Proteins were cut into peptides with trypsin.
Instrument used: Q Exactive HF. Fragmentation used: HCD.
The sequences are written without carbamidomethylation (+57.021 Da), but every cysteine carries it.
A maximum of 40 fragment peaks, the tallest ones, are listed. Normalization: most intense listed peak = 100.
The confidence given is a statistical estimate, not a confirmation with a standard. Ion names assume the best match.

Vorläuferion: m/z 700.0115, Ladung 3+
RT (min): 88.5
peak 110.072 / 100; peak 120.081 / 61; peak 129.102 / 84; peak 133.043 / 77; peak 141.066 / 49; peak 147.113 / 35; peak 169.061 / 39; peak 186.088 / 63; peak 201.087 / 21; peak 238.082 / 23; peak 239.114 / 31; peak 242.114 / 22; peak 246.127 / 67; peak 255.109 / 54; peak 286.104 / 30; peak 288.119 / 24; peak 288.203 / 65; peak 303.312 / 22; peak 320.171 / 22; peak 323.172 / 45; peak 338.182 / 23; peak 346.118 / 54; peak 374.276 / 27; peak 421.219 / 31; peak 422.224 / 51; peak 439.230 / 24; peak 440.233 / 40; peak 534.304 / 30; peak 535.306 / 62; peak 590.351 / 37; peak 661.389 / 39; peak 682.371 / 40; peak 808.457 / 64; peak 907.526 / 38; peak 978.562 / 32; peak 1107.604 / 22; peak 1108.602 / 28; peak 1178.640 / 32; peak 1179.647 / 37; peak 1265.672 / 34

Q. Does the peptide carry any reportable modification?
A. No, nothing to report.

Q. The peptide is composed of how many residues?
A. The peptide has 20 residues.

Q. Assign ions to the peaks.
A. imm F at 120.081; y1-H2O+ at 129.102; imm C(cam) at 133.043; y1+ at 147.113; b2-NH3+ at 169.061; b2+ at 186.088; internal-SAE at 288.119; b3+ at 346.118; y3+ at 374.276; y5+ at 590.351; y6+ at 661.389; y7+ at 808.457; y8+ at 907.526; y9+ at 978.562; y10+ at 1107.604; y10+ isotope at 1108.602; y11+ at 1178.640; y11+ isotope at 1179.647; y12+ at 1265.672

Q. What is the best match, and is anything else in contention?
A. ANCIDSTASAEAVFASEVKK (0.99)

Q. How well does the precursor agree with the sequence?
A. Calculated m/z 700.0089 implies an error of +3.7 ppm.

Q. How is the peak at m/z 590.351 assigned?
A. That's y5+ at m/z 590.351, in other words the last 5 residues (SEVKK), charge 1+.

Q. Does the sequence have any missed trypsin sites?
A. Cleavage did not occur after K19; the total is 1.